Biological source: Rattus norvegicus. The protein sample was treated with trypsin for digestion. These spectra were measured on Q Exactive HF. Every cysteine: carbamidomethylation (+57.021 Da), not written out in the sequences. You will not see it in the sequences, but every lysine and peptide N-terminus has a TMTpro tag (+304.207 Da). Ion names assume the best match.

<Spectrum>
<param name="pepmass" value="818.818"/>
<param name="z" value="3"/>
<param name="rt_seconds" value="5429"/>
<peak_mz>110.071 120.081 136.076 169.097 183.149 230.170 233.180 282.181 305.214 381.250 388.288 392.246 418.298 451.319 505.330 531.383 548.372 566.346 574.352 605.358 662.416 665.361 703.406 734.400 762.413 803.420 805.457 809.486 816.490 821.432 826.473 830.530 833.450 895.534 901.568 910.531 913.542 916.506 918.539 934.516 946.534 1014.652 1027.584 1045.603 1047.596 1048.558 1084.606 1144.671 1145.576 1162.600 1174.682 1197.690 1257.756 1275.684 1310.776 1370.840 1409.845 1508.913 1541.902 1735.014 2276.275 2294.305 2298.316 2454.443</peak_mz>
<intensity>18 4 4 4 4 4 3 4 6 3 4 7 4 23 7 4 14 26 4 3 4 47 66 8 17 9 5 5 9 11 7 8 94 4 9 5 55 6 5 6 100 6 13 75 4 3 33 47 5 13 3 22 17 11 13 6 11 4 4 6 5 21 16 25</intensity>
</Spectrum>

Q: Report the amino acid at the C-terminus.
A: Lysine, i.e. K.

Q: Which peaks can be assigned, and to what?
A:
451.319 → y1 +K
566.346 → y2 +D
703.406 → y3 +H
816.490 → y4 +I
913.542 → y5 +P
1027.584 → y6 +N
1084.606 → y7 +G
1197.690 → y8 +L
1310.776 → y9 +I
1409.845 → y10 +V
1508.913 → y11 +V
392.246 → b1 +S
505.330 → b2 +L
665.361 → b3 +C
762.413 → b4 +P
833.450 → b5 +A
946.534 → b6 +L
1045.603 → b7 +V
1144.671 → b8 +V
1257.756 → b9 +I
1370.840 → b10 +L
1541.902 → b12 +GN
1735.014 → b14-NH3
805.457 → a5
918.539 → a6
2454.443 → precursor
169.097 → int. PA
282.181 → int. PAL
381.250 → int. PALV
110.071 → H immonium
305.214 → intact tag

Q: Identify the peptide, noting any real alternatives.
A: {"SLCPALVVILGNPIHDK": "99%"}

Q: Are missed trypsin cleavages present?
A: Zero missed sites.

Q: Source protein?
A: ARFGEF family member 3 (Arfgef3, A0A8I5ZMK5), residues 259 to 275 (other genes whose proteins hold it: 1).

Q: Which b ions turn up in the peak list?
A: b1, b2, b3, b4, b5, b6, b7, b8, b9, b10 and b12.